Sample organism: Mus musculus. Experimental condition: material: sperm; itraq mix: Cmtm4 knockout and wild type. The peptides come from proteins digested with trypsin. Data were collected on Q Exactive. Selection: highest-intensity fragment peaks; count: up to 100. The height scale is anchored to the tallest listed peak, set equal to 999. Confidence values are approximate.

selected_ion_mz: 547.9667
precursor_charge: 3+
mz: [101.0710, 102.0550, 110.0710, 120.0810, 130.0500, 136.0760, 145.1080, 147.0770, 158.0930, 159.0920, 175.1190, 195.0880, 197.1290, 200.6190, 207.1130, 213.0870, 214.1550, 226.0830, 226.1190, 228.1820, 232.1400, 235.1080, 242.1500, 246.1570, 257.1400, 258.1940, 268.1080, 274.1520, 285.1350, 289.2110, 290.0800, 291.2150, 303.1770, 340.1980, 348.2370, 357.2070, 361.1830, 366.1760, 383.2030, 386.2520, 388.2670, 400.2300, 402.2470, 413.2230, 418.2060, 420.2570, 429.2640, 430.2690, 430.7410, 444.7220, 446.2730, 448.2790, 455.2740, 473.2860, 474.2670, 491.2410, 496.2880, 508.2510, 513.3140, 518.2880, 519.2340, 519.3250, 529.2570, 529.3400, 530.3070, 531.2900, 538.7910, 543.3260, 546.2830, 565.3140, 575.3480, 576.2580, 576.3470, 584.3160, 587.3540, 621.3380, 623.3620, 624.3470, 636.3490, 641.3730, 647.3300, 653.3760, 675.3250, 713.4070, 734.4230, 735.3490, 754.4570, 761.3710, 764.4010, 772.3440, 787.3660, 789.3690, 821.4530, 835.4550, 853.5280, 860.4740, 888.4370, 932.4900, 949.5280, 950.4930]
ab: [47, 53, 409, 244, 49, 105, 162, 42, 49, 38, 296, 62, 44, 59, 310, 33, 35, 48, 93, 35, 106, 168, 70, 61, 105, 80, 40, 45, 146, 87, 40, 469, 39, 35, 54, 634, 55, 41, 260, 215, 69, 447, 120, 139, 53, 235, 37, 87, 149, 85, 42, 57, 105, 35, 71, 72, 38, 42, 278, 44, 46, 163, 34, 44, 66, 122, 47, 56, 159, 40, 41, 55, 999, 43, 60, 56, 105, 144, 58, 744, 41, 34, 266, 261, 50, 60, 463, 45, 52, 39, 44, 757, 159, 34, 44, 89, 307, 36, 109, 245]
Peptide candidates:
1) (+144.10)-IQC(+57.02)ENVIQLPQR - firm
Modified residues: an iTRAQ 4-plex tag on the N-terminus and carbamidomethylation on C3 | Elemental formula: C67[13C]3H120N21[15N]O21S | Intensity explained: 38% | Bond coverage: 11 of 11
Explained peaks:
- immonium Q, 101.07
- immonium E, 102.06
- whole tag, 145.11
- y(1)-NH3, 158.09
- y(1), 175.12
- y(3)++, 200.62
- b(1), 258.19
- y(2), 303.18
- y(3)-NH3, 383.20
- b(2), 386.25
- y(3), 400.23
- y(4)-NH3, 496.29
- y(4), 513.31
- a(3), 518.29
- b(3)-NH3, 529.26
- b(3), 546.28
- y(5)-NH3, 624.35
- y(5), 641.37
- a(4), 647.33
- b(4), 675.33
- y(6), 754.46
- a(5), 761.37
- b(5)-NH3, 772.34
- b(5), 789.37
- y(7), 853.53
- b(6), 888.44